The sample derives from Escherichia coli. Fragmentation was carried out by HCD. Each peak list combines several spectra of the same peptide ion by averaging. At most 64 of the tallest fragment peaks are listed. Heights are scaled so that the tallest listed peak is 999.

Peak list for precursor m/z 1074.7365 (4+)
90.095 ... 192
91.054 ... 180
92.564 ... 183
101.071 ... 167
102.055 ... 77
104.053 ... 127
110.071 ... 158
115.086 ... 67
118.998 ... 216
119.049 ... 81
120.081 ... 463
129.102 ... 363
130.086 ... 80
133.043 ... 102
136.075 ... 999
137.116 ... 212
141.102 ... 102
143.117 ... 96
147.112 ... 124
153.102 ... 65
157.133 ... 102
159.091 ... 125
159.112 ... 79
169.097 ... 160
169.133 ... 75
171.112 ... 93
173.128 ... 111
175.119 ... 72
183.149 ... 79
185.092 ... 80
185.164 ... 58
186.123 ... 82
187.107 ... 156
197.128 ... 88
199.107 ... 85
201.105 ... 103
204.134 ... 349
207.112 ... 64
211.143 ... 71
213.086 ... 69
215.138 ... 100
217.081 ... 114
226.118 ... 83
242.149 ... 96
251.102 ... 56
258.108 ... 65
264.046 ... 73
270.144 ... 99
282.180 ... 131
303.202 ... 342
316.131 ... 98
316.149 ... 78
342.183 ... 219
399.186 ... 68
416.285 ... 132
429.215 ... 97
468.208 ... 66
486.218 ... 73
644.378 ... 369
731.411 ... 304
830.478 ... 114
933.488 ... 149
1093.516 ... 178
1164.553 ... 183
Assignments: 147.112 = y1, 204.134 = y2, 303.202 = y3, 416.285 = y4, 644.378 = y6, 731.411 = y7, 830.478 = y8, 933.488 = y9, 1093.516 = y10, 1164.553 = y11, 187.107 = b2, 129.102 = y1-H2O, 130.086 = y1-NH3, 186.123 = y2-H2O, 169.097 = b2-H2O, 282.180 = b3-H2O, 159.112 = a2, 185.092 = SP internal, 213.086 = PD internal, 217.081 = DT internal, 242.149 = LQ internal, 264.046 = C[+57.0215]C internal, 316.131 = SPM internal, 316.149 = SID internal, 342.183 = PMI internal, 429.215 = SPMI internal, 101.071 = immonium Q, 102.055 = immonium E, 104.053 = immonium M, 120.081 = immonium F, 133.043 = immonium C(cam), 136.075 = immonium Y
Peptide matches: {"VSIDTSSLQYENDDLMRPDFNNDDYAIAC[+57.0215]CVSPMIVGK": "probable, 90%"}
Chemical formula: C182H283N47O65S4 | Calculated monoisotopic mass: 4294.9167 Da | Intensity explained: 65% | Backbone bonds with an ion: 11 of 37 | Residues whose order the peaks leave open: V1-S2, I3-I27, P33-M34